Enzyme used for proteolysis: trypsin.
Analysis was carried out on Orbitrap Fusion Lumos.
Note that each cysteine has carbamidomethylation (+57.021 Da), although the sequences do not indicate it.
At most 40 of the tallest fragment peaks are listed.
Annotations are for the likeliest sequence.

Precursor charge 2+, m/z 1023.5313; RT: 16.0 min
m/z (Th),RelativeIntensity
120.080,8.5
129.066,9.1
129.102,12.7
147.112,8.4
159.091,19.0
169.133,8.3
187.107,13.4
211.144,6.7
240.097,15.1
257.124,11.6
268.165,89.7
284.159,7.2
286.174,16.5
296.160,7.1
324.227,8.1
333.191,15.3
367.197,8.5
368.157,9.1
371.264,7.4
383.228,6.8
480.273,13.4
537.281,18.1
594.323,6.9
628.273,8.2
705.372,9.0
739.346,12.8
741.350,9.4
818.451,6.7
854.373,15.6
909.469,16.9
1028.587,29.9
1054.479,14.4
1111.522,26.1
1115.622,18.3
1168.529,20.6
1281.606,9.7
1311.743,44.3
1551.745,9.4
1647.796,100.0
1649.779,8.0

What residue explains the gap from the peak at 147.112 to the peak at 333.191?
With a residue mass of 186.079, tryptophan (W) matches the gap of 186.079.

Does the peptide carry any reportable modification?
Modifications to report: none.

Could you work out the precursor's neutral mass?
2045.048 Da, which is the difference m/z − 1.00728 multiplied by 2.

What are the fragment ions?
y1	147.11
y2	333.19
y4	537.28
y9	1054.48
y10	1168.53
y11	1281.61
y15	1647.80
b2	187.11
b3	286.17
y1-H2O	129.10
b3-H2O	268.17
int IP	211.14
int PPT	296.16
int PPTA	367.20
int PTAL	383.23
int PPTALN	594.32
immonium F	120.08
immonium W	159.09

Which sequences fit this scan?
1) VSVIPPTALNSIDSDGFWK [secure]

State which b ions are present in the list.
b2 and b3.

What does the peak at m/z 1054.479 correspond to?
The m/z 1054.479 peak is y9, meaning the last 9 residues (SIDSDGFWK), charge 1+.